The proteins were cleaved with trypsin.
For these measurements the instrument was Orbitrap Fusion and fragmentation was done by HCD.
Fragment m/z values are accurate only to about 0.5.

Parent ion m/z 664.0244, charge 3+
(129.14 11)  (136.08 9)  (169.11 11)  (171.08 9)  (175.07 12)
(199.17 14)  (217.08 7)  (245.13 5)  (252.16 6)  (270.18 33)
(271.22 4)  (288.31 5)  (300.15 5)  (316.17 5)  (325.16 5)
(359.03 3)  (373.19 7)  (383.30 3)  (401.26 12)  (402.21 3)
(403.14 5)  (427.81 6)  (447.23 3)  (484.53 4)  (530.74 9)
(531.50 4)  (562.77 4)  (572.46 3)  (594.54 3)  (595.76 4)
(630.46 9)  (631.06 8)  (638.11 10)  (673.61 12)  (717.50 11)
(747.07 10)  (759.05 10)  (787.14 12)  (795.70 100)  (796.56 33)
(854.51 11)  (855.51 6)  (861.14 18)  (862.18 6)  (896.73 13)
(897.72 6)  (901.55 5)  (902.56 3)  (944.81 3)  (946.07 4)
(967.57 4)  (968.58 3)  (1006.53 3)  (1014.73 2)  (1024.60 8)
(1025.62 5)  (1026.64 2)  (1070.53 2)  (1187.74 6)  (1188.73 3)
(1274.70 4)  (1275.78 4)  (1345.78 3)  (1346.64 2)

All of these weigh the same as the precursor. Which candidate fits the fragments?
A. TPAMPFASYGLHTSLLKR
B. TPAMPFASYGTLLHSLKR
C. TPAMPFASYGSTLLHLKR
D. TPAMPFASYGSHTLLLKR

Answer: A
Matches (b and y ions) = 22 for A, 19 for B, 18 for C and 18 for D.

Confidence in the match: confident, 98%
Assigned peaks:
* 175.07 = y(1)+
* 717.50 = y(6)+
* 854.51 = y(7)+
* 427.81 = y(7)++
* 967.57 = y(8)+
* 484.53 = y(8)++
* 1024.60 = y(9)+
* 1187.74 = y(10)+
* 594.54 = y(10)++
* 1274.70 = y(11)+
* 638.11 = y(11)++
* 1345.78 = y(12)+
* 673.61 = y(12)++
* 747.07 = y(13)++
* 795.70 = y(14)++
* 530.74 = y(14)+++
* 861.14 = y(15)++
* 896.73 = y(16)++
* 630.46 = y(17)+++
* 199.17 = b(2)+
* 270.18 = b(3)+
* 401.26 = b(4)+
* 252.16 = b(3)-H2O+
* 383.30 = b(4)-H2O+
* 171.08 = a(2)+
* 373.19 = a(4)+
* 136.08 = immonium Y
* 402.21 = b(4)+ isotope
* 855.51 = y(7)+ isotope
* 968.58 = y(8)+ isotope
* 1025.62 = y(9)+ isotope
* 1188.73 = y(10)+ isotope
* 1275.78 = y(11)+ isotope
* 1346.64 = y(12)+ isotope